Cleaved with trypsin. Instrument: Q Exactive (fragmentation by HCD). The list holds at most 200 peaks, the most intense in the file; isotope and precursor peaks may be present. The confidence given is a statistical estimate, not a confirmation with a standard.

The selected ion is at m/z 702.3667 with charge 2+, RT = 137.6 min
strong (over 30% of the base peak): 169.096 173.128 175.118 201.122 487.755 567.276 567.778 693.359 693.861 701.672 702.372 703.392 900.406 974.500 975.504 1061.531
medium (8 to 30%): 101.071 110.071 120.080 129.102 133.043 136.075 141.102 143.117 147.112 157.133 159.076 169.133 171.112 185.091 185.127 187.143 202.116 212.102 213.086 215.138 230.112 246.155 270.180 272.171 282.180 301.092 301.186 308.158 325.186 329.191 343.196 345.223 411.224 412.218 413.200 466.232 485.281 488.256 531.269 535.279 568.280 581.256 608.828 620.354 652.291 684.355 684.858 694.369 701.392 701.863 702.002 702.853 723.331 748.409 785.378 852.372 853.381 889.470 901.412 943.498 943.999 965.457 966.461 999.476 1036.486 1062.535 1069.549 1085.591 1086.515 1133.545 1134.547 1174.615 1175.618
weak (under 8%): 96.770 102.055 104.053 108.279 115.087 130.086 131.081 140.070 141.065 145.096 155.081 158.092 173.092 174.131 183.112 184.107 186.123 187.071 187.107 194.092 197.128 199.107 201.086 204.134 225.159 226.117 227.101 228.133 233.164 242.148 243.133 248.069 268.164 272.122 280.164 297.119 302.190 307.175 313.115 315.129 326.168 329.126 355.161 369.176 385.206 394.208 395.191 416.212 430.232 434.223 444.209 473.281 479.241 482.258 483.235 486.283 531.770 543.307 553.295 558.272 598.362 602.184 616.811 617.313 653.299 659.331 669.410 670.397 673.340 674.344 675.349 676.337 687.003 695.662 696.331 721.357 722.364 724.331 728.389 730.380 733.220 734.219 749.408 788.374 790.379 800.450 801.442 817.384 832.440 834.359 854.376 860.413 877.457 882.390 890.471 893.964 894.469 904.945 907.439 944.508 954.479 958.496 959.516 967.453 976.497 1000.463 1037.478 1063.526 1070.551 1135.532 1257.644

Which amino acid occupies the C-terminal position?
R = arginine.

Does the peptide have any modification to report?
No, none.

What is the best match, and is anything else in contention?
QTLSPEQFQVAR
Est. probability: 0.99
Close rivals: none in contention

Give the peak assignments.
y1	175.118
y2	246.155
y3	345.223
y4	473.281
y5	620.354
y6	748.409
y7	877.457
y8	974.500
y8^2	487.755
y9	1061.531
y9^2	531.269
y10	1174.615
b2	230.112
b3	343.196
b4	430.232
y1-NH3	158.092
y8-NH3^2	479.241
y11-H2O	1257.644
b2-H2O	212.102
b2-NH3	213.086
b3-H2O	325.186
b3-NH3	326.168
b4-H2O	412.218
b4-NH3	413.200
a1	101.071
a2	202.116
parent-H2O^2	693.359
internal-PEQ	355.161
imm E	102.055
imm F	120.080
y8^2+i	488.256
y9^2+i	531.770
parent-H2O^2+i	693.861
y6+i	749.408
y8+i	975.504
y9+i	1062.535
y10+i	1175.618

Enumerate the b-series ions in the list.
b2, b3 and b4.

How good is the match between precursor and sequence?
-1.2 ppm, based on a calculated m/z of 702.3675.

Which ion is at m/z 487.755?
At m/z 487.755: y8^2, corresponding to the last 8 residues (PEQFQVAR), charge 2+.